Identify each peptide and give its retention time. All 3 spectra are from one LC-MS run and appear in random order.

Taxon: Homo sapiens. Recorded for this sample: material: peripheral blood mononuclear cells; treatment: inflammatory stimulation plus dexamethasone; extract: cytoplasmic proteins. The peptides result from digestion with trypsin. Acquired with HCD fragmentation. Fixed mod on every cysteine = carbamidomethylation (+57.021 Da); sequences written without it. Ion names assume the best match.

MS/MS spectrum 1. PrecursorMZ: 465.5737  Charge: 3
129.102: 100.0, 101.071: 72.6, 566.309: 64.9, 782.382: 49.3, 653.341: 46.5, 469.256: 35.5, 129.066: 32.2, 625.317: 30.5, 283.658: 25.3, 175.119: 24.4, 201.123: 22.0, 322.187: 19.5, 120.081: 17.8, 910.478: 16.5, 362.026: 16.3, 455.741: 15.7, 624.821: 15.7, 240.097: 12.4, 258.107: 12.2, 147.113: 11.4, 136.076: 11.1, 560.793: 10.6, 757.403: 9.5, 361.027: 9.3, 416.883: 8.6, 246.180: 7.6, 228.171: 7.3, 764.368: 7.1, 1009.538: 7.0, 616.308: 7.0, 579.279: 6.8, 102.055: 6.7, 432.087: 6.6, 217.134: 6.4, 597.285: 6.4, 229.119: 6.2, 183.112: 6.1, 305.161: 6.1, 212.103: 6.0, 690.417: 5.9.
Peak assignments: y1 = 175.119 | y2 = 322.187 | y3 = 469.256 | y4 = 566.309 | y4(2+) = 283.658 | y5 = 653.341 | y6 = 782.382 | y7 = 910.478 | y7(2+) = 455.741 | y8 = 1009.538 | b2 = 129.066 | y2-NH3 = 305.161 | y6-H2O = 764.368 | y9-H2O(2+) = 560.793 | y10-H2O(2+) = 624.821 | y10-NH3(2+) = 625.317 | b3-NH3 = 240.097 | a2 = 101.071 | int EV-CO = 201.123 | int VK = 228.171 | int EV = 229.119 | int QE = 258.107 | E immonium = 102.055 | F immonium = 120.081
Best match: GAQEVKESPFFR
P(correct): 99%
RT (min): 43.0

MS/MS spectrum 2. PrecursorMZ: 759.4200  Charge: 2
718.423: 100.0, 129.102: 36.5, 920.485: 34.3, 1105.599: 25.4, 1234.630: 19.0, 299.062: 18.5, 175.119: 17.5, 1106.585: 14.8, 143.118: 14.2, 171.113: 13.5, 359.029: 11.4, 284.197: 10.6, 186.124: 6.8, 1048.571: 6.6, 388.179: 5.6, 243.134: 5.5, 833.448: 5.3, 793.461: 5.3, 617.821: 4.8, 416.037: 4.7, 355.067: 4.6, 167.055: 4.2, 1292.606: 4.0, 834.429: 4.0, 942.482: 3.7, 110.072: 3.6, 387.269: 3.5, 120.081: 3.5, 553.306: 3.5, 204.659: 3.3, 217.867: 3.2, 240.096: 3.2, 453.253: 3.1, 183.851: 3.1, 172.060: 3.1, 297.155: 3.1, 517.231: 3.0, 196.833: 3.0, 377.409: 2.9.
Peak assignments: y1 = 175.119 | y3 = 387.269 | y6 = 718.423 | y7 = 833.448 | y8 = 920.485 | y9 = 1048.571 | y10 = 1105.599 | y10(2+) = 553.306 | y11 = 1234.630 | y11(2+) = 617.821 | b2 = 171.113 | b3 = 284.197 | a2 = 143.118 | int GK = 186.124 | int IE = 243.134 | int GKSD = 388.179
Best match: GLIEGKSDPYALVR
P(correct): 99%
RT (min): 83.0

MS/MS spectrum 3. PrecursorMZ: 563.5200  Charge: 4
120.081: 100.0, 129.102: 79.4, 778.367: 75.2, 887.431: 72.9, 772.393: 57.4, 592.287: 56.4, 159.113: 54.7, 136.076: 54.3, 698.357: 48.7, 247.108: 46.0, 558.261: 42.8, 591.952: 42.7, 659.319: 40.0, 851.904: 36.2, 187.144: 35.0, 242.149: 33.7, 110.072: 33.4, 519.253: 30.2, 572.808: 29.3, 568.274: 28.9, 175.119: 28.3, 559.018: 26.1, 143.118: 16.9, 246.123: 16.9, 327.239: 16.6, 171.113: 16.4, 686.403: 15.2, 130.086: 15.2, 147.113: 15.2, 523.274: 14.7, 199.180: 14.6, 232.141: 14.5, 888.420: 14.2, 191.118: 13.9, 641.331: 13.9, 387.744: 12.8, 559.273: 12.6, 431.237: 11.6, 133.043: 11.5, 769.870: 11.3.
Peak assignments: y1 = 175.119 | y3 = 431.237 | y8(2+) = 523.274 | y9(2+) = 572.808 | y10(2+) = 641.331 | y11(2+) = 698.357 | y12(2+) = 778.367 | y12(3+) = 519.253 | y13(2+) = 851.904 | y13(3+) = 568.274 | y14(2+) = 887.431 | y14(3+) = 591.952 | y12-NH3(2+) = 769.870 | parent-H2O(4+) = 559.018 | parent-NH3(4+) = 559.273 | int VA-CO = 143.118 | int VA = 171.113 | H immonium = 110.072 | F immonium = 120.081 | C(cam) immonium = 133.043 | Y immonium = 136.076 | y14(3+) iso1 = 592.287
Best match: QYSVAFCNHVRTEVEQQR
P(correct): 99%
RT (min): 53.0